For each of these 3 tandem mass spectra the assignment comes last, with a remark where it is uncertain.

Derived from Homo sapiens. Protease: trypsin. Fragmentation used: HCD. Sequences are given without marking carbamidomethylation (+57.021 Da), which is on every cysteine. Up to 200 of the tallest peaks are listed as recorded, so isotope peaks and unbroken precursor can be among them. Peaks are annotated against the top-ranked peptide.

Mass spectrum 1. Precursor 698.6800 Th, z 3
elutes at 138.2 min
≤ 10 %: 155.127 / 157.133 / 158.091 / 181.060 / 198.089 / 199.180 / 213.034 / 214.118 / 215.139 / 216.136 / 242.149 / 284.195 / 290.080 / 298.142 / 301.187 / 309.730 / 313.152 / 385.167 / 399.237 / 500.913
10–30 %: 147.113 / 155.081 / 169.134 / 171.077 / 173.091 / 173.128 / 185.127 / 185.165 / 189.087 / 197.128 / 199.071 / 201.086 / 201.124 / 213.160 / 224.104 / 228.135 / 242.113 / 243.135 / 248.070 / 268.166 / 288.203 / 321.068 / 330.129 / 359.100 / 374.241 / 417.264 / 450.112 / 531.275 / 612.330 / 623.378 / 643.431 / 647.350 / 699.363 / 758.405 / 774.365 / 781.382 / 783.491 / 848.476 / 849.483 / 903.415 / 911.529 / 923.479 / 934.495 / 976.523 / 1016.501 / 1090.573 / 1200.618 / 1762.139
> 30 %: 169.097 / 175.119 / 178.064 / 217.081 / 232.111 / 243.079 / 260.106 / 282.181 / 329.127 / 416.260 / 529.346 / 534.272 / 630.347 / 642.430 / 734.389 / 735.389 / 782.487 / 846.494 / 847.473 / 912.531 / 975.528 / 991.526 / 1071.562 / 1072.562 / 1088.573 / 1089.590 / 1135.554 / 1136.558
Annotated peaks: 147.113 (y1), 201.086 (b4-NH3++), 216.136 (b2), 224.104 (internal PGS-H2O), 228.135 (internal AGV), 242.113 (internal PGS), 313.152 (b3-H2O), 374.241 (y4), 531.275 (b5), 534.272 (y5), 612.330 (b6-H2O), 630.347 (b6), 647.350 (y6), 734.389 (y7), 735.389 (y7 iso1), 758.405 (b7), 847.473 (y8), 848.476 (y8 iso1), 849.483 (y8 iso2), 934.495 (y9), 991.526 (y10), 1071.562 (y11-NH3), 1072.562 (y11-NH3 iso1), 1088.573 (y11)
Putative peptide: SKDSLVQSCPGSLSLCAGVK isolated at M+1, 85%; alternatively SKDSLVQ(+0.98)SCPGSLSLCAGVK, 5%
The 1 Da shift has two readings: isotope or deamidation.
Order not fixed by the main ion series: S1-K2, D3-L5, S8-C9, A17-V19

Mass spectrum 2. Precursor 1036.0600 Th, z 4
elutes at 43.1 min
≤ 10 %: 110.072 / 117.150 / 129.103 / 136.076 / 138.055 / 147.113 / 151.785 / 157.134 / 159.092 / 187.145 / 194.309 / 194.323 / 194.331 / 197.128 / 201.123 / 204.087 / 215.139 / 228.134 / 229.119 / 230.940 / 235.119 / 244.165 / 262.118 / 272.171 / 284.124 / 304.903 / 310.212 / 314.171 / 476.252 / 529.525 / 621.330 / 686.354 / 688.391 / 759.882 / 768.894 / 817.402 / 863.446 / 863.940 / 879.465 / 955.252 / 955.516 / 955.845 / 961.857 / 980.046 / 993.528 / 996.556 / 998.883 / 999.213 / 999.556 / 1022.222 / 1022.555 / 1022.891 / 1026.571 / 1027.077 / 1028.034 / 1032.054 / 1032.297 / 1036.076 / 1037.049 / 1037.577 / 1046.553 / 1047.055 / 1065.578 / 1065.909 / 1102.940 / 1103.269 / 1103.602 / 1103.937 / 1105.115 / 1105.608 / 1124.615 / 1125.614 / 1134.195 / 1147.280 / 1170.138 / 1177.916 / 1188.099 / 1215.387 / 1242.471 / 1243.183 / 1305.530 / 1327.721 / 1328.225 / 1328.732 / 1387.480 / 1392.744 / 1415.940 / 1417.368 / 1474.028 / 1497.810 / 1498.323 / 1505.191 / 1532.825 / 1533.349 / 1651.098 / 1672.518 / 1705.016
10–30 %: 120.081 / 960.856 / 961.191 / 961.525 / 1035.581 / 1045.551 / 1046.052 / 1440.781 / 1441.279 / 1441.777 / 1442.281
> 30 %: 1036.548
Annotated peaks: 110.072 (imm H), 120.081 (imm F), 187.145 (a2), 197.128 (b2-H2O), 215.139 (b2), 272.171 (y2), 284.124 (internal PEG), 310.212 (b3-H2O), 314.171 (internal LEA), 476.252 (internal TLNF), 686.354 (b6-NH3), 817.402 (b7-NH3), 960.856 (y26+++), 961.191 (y26+++ iso1), 961.525 (y26+++ iso2), 961.857 (y26+++ iso3), 980.046 (y18++), 996.556 (y9), 1022.222 (y28+++), 1022.555 (y28+++ iso1), 1022.891 (y28+++ iso2), 1102.940 (y30+++), 1103.269 (y30+++ iso1), 1103.602 (y30+++ iso2), 1103.937 (y30+++ iso3), 1105.115 (y20++), 1105.608 (y20++ iso1), 1124.615 (y10), 1125.614 (y10 iso1), 1327.721 (y24++), 1328.225 (y24++ iso1), 1328.732 (y24++ iso2), 1440.781 (y26++), 1441.279 (y26++ iso1), 1441.777 (y26++ iso2), 1442.281 (y26++ iso3), 1532.825 (y28++)
Putative peptide: LTLNFNMLEALPEGLFQHLAALESLHLQGNQLQALPR isolated at M+1, 70%; alternatively LTLNFNMLEALPEGLFQ(+0.98)HLAALESLHLQGNQLQALPR, 20%
The 1 Da shift has two readings: isotope or deamidation.

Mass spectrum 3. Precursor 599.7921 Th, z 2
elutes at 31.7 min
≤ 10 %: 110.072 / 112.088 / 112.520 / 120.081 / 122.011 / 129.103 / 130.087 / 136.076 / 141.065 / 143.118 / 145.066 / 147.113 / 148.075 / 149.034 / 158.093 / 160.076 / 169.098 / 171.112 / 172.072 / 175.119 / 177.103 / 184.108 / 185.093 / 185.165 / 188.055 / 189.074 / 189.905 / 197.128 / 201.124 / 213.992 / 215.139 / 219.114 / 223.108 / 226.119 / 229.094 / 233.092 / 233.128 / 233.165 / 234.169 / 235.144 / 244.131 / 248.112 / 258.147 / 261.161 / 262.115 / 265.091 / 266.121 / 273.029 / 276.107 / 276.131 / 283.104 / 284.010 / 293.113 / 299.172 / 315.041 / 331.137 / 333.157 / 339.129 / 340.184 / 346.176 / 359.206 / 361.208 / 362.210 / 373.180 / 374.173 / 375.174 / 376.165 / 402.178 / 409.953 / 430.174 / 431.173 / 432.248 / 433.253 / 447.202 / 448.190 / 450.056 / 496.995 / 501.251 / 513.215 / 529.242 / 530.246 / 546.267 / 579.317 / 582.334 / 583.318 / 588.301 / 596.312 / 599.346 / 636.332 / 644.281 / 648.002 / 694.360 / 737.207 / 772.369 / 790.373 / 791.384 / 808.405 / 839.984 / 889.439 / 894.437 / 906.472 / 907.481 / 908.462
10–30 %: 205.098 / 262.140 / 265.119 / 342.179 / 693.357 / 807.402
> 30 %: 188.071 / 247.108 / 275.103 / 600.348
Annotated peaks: 120.081 (imm F), 129.103 (y1-H2O), 130.087 (y1-NH3), 136.076 (imm Y), 143.118 (internal AV-CO), 147.113 (y1), 171.112 (internal AV), 172.072 (internal NG), 177.103 (internal GF-CO), 205.098 (internal GF), 219.114 (internal FA), 229.094 (internal NGG), 244.131 (y2-H2O), 262.140 (y2), 265.119 (a2), 266.121 (a2 iso1), 275.103 (b2-H2O), 276.107 (b2-H2O iso1), 293.113 (b2), 333.157 (internal GGFA), 361.208 (y3), 362.210 (y3 iso1), 374.173 (b3-H2O), 375.174 (b3-H2O iso1), 376.165 (internal NGGF), 432.248 (y4), 433.253 (y4 iso1), 579.317 (y5), 636.332 (y6), 693.357 (y7), 694.360 (y7 iso1), 790.373 (y8-NH3), 807.402 (y8), 808.405 (y8 iso1), 889.439 (y9-NH3), 906.472 (y9), 907.481 (y9 iso1)
Putative peptide: (+42.01)-SYVNGGFAVDK, 99%
Order not fixed by the main ion series: S1-Y2